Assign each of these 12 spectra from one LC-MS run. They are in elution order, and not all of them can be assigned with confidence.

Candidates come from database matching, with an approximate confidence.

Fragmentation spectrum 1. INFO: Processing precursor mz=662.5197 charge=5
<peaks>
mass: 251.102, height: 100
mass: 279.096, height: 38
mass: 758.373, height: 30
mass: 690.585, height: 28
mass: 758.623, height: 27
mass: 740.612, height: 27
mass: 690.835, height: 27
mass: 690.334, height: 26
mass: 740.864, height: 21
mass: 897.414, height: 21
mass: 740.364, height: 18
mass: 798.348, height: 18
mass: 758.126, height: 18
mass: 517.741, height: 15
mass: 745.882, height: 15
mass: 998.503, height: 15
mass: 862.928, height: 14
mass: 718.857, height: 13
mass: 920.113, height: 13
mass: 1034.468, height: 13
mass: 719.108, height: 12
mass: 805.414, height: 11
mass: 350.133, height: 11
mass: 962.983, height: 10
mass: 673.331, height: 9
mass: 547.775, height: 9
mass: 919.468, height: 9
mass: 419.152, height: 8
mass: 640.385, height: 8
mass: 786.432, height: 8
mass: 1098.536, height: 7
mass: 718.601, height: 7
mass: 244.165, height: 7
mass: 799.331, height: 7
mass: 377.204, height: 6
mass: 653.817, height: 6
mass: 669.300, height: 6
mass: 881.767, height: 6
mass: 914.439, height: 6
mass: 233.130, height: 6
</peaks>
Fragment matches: 377.204 is y3 +TEK, 669.300 is y5 +YE, 798.348 is y6 +E, 897.414 is y7 +V, 1034.468 is y8 +H, 517.741 is y8 2+, 881.767 is y23 3+, 920.113 is y24 3+ +D, 279.096 is b2 +DY, 350.133 is b3 +A, 419.152 is b4-H2O, 251.102 is a2
ID: DYASIDAAPEERERGITINTAHVEYETEK selected as M+1
Probability: 0.85

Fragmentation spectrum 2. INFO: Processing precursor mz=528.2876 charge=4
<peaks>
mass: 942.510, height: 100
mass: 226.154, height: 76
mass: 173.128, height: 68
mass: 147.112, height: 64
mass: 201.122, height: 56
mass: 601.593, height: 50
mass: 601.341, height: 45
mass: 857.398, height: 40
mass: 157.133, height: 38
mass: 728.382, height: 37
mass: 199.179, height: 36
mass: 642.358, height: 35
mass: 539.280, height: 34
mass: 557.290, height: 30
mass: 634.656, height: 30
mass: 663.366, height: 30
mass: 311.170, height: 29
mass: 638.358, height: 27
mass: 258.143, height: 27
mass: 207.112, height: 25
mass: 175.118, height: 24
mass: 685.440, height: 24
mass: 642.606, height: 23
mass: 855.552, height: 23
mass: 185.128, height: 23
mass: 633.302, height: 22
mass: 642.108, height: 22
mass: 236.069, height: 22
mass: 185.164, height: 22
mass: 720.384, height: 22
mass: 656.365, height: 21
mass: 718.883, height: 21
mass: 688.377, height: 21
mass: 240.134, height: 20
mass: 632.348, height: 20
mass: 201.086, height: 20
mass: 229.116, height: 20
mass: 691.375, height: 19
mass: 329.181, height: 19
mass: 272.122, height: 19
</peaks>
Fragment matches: 147.112 is y1 +K, 633.302 is y5, 942.510 is y8 +PVL, 663.366 is y12 2+, 201.086 is b2 +EA, 329.181 is b3 +K, 557.290 is b5 +DL, 258.143 is y2-H2O, 728.382 is y6-H2O, 718.883 is y13-H2O 2+, 311.170 is b3-H2O, 539.280 is b5-H2O
ID: EAKDLVESAPKPVLEQ(+0.98)VEK
Probability: 0.85

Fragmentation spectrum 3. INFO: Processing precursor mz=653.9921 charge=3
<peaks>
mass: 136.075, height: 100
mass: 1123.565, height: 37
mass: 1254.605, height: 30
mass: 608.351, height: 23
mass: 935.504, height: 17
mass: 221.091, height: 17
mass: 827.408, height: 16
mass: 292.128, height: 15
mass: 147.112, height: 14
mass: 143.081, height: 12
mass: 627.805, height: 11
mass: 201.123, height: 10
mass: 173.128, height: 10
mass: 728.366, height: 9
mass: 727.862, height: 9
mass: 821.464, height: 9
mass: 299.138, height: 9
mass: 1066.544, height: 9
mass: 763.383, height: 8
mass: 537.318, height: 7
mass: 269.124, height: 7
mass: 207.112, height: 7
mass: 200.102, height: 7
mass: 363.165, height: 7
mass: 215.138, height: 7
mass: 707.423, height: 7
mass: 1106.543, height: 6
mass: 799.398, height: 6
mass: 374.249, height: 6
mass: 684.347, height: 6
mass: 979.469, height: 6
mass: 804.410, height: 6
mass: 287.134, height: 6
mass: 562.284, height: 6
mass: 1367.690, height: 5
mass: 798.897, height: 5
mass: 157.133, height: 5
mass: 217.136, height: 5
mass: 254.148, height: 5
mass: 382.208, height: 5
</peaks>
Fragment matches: 147.112 is y1 +K, 374.249 is y3 +RA, 537.318 is y4 +Y, 608.351 is y5 +A, 707.423 is y6 +V, 821.464 is y7 +N, 935.504 is y8 +N, 1066.544 is y9 +M, 1123.565 is y10 +G, 562.284 is y10 2+, 1254.605 is y11 +M, 627.805 is y11 2+, 1367.690 is y12 +I, 684.347 is y12 2+, 727.862 is y13 2+ +S, 763.383 is y14 2+ +A, 798.897 is y15 2+ +A, 827.408 is y16 2+ +G, 143.081 is b2 +AA, 363.165 is b4 +YG, 201.123 is y2-NH3, 1106.543 is y10-NH3, 200.102 is internal-GAA, 221.091 is internal-YG, 287.134 is internal-GAAS, 292.128 is internal-AYG, 136.075 is immonium Y, 728.366 is y13 2+ iso1, 799.398 is y15 2+ iso1
ID: AAYGAASIMGMNNVAYRAK selected as M+1
Probability: 0.99

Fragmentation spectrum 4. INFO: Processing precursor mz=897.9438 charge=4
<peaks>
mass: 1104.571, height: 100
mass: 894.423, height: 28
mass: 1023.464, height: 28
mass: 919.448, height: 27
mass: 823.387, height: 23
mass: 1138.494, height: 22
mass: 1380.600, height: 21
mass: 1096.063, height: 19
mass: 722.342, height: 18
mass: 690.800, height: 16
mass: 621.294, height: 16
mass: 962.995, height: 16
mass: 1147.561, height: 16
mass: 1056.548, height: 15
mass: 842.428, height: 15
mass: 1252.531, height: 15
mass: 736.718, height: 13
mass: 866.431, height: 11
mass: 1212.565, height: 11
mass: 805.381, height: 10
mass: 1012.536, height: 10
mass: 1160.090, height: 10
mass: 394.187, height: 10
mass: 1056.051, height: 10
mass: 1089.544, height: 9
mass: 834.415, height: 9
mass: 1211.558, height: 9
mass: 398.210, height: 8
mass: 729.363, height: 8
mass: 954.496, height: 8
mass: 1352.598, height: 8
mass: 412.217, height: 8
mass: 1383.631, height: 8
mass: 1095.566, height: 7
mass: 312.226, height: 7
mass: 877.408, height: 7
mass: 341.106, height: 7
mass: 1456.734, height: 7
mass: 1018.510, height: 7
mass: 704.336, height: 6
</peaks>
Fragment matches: 398.210 is y3 +HNK, 1456.734 is y12, 842.428 is y14 2+ +QV, 962.995 is y16 2+ +QI, 1012.536 is y17 2+ +V, 1056.051 is y18 2+ +S, 1104.571 is y19 2+ +P, 736.718 is y19 3+, 621.294 is b5, 722.342 is b6 +T, 823.387 is b7 +T, 894.423 is b8 +A, 1023.464 is b9 +E, 1138.494 is b10 +D, 1252.531 is b11 +N, 1380.600 is b12 +Q, 690.800 is b12 2+, 1095.566 is y19-H2O 2+, 1096.063 is y19-NH3 2+, 1160.090 is y20-NH3 2+, 704.336 is b6-H2O, 805.381 is b7-H2O, 877.408 is b8-NH3, 866.431 is a8, 1352.598 is a12, 412.217 is internal-QPSV, 1056.548 is y18 2+ iso1
ID: RSETFTTAEDNQPSVQIQVFQGEREIAQHNK selected as M+1
Probability: 0.90

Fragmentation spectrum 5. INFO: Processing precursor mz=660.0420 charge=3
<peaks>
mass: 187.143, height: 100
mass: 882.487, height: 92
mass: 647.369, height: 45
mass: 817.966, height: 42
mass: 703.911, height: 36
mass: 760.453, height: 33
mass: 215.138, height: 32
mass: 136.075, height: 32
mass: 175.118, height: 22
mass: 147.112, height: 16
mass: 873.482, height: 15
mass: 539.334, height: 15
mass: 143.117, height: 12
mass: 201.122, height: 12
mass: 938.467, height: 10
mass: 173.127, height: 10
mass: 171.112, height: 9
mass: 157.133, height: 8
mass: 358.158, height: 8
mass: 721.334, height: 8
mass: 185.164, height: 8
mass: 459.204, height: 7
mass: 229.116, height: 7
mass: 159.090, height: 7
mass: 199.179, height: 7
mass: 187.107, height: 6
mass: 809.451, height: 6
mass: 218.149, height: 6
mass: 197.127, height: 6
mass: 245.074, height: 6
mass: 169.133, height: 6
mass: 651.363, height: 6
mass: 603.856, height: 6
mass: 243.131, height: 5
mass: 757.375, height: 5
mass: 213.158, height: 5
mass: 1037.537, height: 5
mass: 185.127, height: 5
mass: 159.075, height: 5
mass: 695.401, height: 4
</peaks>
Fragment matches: 175.118 is y1 +R, 539.334 is y10 2+, 603.856 is y11 2+ +E, 647.369 is y12 2+ +S, 703.911 is y13 2+ +I, 760.453 is y14 2+ +L, 817.966 is y15 2+ +D, 882.487 is y16 2+ +Q(+0.98), 215.138 is b2 +TL, 459.204 is b4 +Q(+0.98)D, 695.401 is y13-NH3 2+, 809.451 is y15-NH3 2+, 873.482 is y16-H2O 2+, 197.127 is b2-H2O, 187.143 is a2, 143.117 is internal-VA-CO, 171.112 is internal-VA, 173.127 is internal-IS-CO, 185.164 is internal-LV-CO, 201.122 is internal-IS, 213.158 is internal-LV, 229.116 is internal-DL, 243.131 is internal-LQ(+0.98), 245.074 is internal-Q(+0.98)D, 358.158 is internal-LQ(+0.98)D
ID: TLQ(+0.98)DLISEGVAGRHILVR
Probability: 0.90

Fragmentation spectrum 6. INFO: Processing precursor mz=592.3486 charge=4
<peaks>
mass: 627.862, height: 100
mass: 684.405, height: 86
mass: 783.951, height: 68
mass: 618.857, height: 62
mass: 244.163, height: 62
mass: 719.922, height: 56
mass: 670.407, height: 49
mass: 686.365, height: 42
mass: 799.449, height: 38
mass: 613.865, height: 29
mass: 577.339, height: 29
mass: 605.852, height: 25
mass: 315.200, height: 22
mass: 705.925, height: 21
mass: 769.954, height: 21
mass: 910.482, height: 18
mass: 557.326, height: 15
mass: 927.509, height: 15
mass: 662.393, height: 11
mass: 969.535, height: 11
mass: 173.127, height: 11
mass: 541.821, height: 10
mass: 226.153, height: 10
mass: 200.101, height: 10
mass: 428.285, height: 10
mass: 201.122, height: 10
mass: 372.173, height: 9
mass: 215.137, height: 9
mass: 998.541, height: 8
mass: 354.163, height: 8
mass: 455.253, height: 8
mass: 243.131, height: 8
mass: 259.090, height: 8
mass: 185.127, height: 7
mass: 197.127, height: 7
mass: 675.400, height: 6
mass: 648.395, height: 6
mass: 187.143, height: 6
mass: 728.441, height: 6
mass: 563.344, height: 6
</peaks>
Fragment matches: 244.163 is y2 +PK, 315.200 is y3 +A, 428.285 is y4 +L, 557.326 is y5 +E, 686.365 is y6 +E, 799.449 is y7 +L, 927.509 is y8 +Q, 998.541 is y9 +A, 541.821 is b11 2+, 577.339 is b12 2+ +A, 627.862 is b13 2+ +T, 684.405 is b14 2+ +L, 719.922 is b15 2+ +A, 783.951 is b16 2+ +Q, 969.535 is b19 2+ +LEE, 226.153 is y2-H2O, 910.482 is y8-NH3, 455.253 is y8-H2O 2+, 618.857 is b13-H2O 2+, 675.400 is b14-H2O 2+, 173.127 is internal-IS-CO, 185.127 is internal-AI, 187.143 is internal-TL-CO, 197.127 is internal-TL-H2O, 200.101 is internal-AQ, 201.122 is internal-IS, 215.137 is internal-TL, 243.131 is internal-LE, 259.090 is internal-EE, 354.163 is internal-LEE-H2O, 372.173 is internal-LEE
ID: LGRAAISRGSLATLAQLEELAPK selected as M+1
Probability: 0.90

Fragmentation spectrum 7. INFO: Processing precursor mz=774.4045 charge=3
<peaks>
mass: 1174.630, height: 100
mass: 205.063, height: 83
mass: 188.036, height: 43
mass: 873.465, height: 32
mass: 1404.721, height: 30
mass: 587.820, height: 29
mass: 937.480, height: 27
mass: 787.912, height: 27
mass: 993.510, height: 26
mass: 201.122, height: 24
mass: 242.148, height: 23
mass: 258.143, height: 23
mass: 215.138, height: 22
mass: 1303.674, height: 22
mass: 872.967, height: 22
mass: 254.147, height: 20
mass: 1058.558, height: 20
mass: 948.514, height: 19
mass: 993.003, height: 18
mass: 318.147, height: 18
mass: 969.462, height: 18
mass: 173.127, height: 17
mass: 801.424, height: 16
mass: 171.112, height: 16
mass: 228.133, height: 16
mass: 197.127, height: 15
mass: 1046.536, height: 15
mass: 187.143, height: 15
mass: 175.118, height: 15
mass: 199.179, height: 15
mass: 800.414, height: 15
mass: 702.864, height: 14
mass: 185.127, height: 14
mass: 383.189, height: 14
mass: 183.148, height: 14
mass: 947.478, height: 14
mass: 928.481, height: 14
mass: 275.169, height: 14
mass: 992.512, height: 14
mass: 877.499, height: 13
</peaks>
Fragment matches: 275.169 is y2 +QK, 877.499 is y6, 1174.630 is y9 +PEA, 587.820 is y9 2+, 1303.674 is y10 +E, 1404.721 is y11 +T, 702.864 is y11 2+, 787.912 is y13 2+ +GL, 872.967 is y15 2+ +GL, 937.480 is y16 2+ +E, 205.063 is b2 +GM(+15.99), 318.147 is b3 +L, 258.143 is y2-NH3, 928.481 is y16-H2O 2+, 992.512 is y17-H2O 2+, 993.003 is y17-NH3 2+, 254.147 is b3-CH4SO, 171.112 is internal-GL, 187.143 is internal-LT-CO, 197.127 is internal-LT-H2O, 215.138 is internal-LT, 228.133 is internal-GLG, 242.148 is internal-LQ, 873.465 is y15 2+ iso1, 993.510 is y17-NH3 2+ iso1
ID: GM(+15.99)LQEGLGLTEPEAFRWIQK selected as M+2
Probability: 0.98

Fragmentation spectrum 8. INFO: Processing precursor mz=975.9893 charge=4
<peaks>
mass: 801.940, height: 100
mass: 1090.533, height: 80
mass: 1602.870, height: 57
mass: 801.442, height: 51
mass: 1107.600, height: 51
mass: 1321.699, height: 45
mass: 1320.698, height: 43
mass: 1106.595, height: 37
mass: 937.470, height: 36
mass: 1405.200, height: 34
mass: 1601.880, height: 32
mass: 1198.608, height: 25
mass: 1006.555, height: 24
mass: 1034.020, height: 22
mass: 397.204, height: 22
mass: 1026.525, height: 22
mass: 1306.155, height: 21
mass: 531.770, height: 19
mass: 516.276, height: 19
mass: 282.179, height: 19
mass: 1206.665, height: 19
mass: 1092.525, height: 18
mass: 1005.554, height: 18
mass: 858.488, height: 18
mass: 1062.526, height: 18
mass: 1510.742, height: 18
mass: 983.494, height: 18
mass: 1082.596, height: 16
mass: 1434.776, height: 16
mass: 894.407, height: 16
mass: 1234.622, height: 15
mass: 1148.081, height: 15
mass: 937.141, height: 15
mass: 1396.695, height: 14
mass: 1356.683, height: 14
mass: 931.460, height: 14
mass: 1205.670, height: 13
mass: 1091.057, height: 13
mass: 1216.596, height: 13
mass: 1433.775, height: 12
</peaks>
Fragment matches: 983.494 is y17 2+, 1034.020 is y18 2+ +T, 1148.081 is y20 2+ +DL, 1198.608 is y21 2+ +T, 1306.155 is y24 2+ +GSA, 1356.683 is y25 2+ +T, 1405.200 is y26 2+ +P, 937.141 is y26 3+, 894.407 is b8, 1090.533 is b10 +PV, 1396.695 is y26-NH3 2+, 1026.525 is b10-CH4SO, 937.470 is y26 3+ iso1
ID: LDGYAM(+15.99)RAPVPTGSATDLTFTASRETTVEEVNEILK selected as M+2
Probability: 0.60

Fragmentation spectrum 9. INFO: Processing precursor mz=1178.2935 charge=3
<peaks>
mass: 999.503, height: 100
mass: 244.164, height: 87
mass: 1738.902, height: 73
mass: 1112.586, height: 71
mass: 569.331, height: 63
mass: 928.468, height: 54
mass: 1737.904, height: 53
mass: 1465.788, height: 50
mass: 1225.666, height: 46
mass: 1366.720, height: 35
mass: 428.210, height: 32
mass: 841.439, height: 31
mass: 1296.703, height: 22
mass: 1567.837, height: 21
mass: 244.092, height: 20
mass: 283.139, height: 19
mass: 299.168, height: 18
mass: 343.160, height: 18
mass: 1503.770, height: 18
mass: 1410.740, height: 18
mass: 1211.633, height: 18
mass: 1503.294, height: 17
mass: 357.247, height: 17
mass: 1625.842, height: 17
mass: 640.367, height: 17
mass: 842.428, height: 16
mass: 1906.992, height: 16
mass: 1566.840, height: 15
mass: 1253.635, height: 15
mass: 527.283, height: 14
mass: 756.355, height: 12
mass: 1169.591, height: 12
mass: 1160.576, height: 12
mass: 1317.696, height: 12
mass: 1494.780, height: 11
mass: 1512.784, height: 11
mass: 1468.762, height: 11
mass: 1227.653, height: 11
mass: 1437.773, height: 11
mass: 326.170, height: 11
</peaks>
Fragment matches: 244.164 is y2 +PK, 357.247 is y3 +I, 569.331 is y5 +PD, 640.367 is y6 +A, 841.439 is y8 +SN, 928.468 is y9 +S, 999.503 is y10 +A, 1112.586 is y11 +I, 1225.666 is y12 +L, 1296.703 is y13 +A, 1410.740 is y14 +N, 1625.842 is y16 +NT, 299.168 is b3 +ALN, 428.210 is b4 +E, 527.283 is b5 +V, 1253.635 is b12, 1366.720 is b13 +L, 1465.788 is b14 +V, 1566.840 is b15 +T, 1737.904 is b17 +GN, 1494.780 is y15-NH3, 244.092 is internal-NE, 283.139 is internal-NPA, 326.170 is internal-PDI, 343.160 is internal-NEV, 1567.837 is b15 iso1, 1738.902 is b17 iso1
ID: ALNEVAADDVRVLVTGNPANTNALIASSNAPDIPK selected as M+2
Probability: 0.95

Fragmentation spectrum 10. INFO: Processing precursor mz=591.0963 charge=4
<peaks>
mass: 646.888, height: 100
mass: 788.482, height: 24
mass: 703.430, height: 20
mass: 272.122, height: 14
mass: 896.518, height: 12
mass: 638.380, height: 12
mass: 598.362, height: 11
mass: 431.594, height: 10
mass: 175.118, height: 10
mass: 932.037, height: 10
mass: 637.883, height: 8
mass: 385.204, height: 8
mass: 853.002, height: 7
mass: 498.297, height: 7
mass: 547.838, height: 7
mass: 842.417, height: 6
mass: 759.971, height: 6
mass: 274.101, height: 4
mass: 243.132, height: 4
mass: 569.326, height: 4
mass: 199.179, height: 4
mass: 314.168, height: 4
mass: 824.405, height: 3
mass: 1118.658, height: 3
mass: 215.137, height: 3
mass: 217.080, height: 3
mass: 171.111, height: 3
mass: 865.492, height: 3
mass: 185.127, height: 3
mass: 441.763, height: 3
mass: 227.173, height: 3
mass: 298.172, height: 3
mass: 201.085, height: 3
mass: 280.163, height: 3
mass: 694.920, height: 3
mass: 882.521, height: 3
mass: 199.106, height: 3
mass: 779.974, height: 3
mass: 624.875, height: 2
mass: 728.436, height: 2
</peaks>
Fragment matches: 175.118 is y1 +R, 882.521 is y7, 441.763 is y7 2+, 547.838 is y9 2+ +VL, 598.362 is y10 2+ +T, 646.888 is y11 2+ +P, 431.594 is y11 3+, 703.430 is y12 2+ +L, 759.971 is y13 2+ +L, 788.482 is y14 2+ +G, 853.002 is y15 2+ +E, 896.518 is y16 2+ +S, 932.037 is y17 2+ +A, 272.122 is b3 +AAE, 385.204 is b4 +L, 569.326 is b6 +LA, 842.417 is b9 +SEG, 728.436 is y6-NH3, 865.492 is y7-NH3, 637.883 is y11-H2O 2+, 638.380 is y11-NH3 2+, 694.920 is y12-NH3 2+, 779.974 is y14-NH3 2+, 824.405 is b9-H2O, 171.111 is internal-GL, 185.127 is internal-LA, 199.106 is internal-PT, 199.179 is internal-LL-CO, 201.085 is internal-AE, 215.137 is internal-EL-CO, 217.080 is internal-SE, 227.173 is internal-LL, 243.132 is internal-EL, 274.101 is internal-SEG, 280.163 is internal-PTV-H2O, 298.172 is internal-PTV, 314.168 is internal-AEL
ID: AAELLASEGLLPTVLHTSLLRR selected as M+1
Probability: 0.99

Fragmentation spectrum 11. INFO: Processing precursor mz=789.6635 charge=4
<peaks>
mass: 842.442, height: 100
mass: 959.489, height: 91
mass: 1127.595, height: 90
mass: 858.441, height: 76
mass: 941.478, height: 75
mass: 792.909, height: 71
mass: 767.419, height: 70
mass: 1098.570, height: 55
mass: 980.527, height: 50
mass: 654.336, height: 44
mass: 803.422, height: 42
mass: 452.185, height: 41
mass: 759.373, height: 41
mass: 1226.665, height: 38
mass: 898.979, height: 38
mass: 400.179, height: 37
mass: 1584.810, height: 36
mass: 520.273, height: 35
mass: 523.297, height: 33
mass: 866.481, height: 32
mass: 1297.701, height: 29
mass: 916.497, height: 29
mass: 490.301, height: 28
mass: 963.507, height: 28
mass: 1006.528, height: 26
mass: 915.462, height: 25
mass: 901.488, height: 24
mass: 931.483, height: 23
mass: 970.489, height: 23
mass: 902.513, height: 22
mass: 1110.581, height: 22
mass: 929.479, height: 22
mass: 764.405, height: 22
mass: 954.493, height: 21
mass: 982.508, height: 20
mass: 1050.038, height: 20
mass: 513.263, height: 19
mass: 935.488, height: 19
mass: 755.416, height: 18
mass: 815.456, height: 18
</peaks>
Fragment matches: 523.297 is y4, 654.336 is y5 +M, 767.419 is y6 +L, 866.481 is y7 +V, 980.527 is y8 +N, 1127.595 is y9 +F, 1226.665 is y10 +V, 1297.701 is y11 +A, 764.405 is y13 2+ +TQ(+0.98), 1584.810 is y14 +G, 792.909 is y14 2+, 842.442 is y15 2+ +V, 898.979 is y16 2+ +I, 1006.528 is y18 2+ +SQ, 1050.038 is y19 2+ +S, 1098.570 is y20 2+ +P, 452.185 is b5, 759.373 is b8 +PPL, 858.441 is b9 +V, 959.489 is b10 +T, 963.507 is y8-NH3, 954.493 is y17-NH3 2+, 941.478 is b10-H2O, 400.179 is internal-PSSQ, 513.263 is internal-PSSQI
ID: ADAGHPPLVTPSSQIVGTQ(+0.98)AVFNVLMGRYK selected as M+1
Probability: 0.90

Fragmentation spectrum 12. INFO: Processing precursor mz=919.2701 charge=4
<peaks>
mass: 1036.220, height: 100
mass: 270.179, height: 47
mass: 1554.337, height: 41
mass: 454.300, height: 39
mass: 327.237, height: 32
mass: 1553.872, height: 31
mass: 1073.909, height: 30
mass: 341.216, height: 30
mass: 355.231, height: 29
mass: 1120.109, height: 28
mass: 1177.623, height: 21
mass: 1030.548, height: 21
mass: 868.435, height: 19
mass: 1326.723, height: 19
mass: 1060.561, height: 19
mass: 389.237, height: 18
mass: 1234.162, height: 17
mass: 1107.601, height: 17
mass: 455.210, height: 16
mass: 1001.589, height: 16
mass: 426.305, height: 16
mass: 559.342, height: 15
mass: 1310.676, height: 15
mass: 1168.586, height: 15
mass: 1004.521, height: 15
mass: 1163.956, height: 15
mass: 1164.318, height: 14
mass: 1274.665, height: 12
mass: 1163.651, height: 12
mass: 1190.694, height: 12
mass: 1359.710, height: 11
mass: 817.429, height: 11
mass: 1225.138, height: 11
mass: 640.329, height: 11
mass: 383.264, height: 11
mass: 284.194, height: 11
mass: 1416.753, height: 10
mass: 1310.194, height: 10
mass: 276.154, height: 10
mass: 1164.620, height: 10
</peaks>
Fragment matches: 276.154 is y2 +EK, 389.237 is y3 +L, 559.342 is y5 +AV, 1001.589 is y9, 1120.109 is y22 2+, 1177.623 is y23 2+ +D, 1234.162 is y24 2+ +L, 1326.723 is y26 2+ +GK, 355.231 is b4, 454.300 is b5 +V, 327.237 is a4, 426.305 is a5, 270.179 is internal-GLV, 284.194 is internal-IGL, 383.264 is internal-IGLV
ID: AIGLVIPELNGKLDGSAQRVPTPTGSVTELVAVLEK selected as M+2
Probability: 0.55
Could also be: AIGLVIPELN(+0.98)GKLDGSAQRVPTPTGSVTELVAVLEK selected as M+1 (prob. 0.35)

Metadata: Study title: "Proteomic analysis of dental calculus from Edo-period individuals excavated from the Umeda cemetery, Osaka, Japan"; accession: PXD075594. Palaeoproteomic analysis of dental calculus from premodern commoners buried in an urban cemetery, used to identify dietary proteins and assess the accessibility of food items. Calculus from each individual was extracted separately, and EDTA and pellet fractions were analysed by LC-MS/MS alongside bone collagen stable isotope analysis. Recorded for this sample: organism: Homo sapiens; material: dental calculus (archaeological). Protease for the digest: trypsin. Instrument = Q Exactive Plus; fragmentation = HCD.